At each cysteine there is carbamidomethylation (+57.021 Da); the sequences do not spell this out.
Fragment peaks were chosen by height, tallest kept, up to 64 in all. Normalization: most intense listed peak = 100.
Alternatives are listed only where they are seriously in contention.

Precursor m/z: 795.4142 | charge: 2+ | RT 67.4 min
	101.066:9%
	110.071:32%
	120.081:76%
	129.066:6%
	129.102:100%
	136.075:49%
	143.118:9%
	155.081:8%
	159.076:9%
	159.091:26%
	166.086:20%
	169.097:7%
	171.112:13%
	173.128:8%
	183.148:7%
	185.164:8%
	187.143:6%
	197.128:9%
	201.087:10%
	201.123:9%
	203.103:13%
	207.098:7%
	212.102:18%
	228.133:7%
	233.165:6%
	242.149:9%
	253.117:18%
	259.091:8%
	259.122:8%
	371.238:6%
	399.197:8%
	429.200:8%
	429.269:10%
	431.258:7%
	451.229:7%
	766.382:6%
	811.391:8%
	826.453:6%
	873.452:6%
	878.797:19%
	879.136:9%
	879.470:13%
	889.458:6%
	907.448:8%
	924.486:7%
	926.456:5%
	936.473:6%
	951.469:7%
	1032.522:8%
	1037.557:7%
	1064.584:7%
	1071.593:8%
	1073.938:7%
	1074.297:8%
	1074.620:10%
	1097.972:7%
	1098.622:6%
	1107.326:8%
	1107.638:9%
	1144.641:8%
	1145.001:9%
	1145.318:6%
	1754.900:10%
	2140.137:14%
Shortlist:
1) SKEYGFVLLTGAASF (confidence 90%)
Chemical formula: C75H112N16O22
Error: +0.1 ppm
Intensity explained: 25%
Cleavages seen: 5 of 14
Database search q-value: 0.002
Protein: Glutathione S-transferase 3, mitochondrial (Mgst3, Q9CPU4)
Position in protein: 5-19
Order not fixed by the main ion series: S1-V7, T10-A13
Labelled peaks: immonium F at 120.08; immonium Y at 136.08; y1 at 166.09; y2 at 253.12; b8-NH3 at 907.45; b7 at 811.39; b8 at 924.49; y11-H2O at 1064.58; b9 at 1037.56

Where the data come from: The sample derives from Mus musculus. Conditions of this sample: extract: 80% acetonitrile supernatant, HLB solid phase extraction, reduced and alkylated peptides. The experiment did not involve protease digestion of the sample. Instrument: Q Exactive.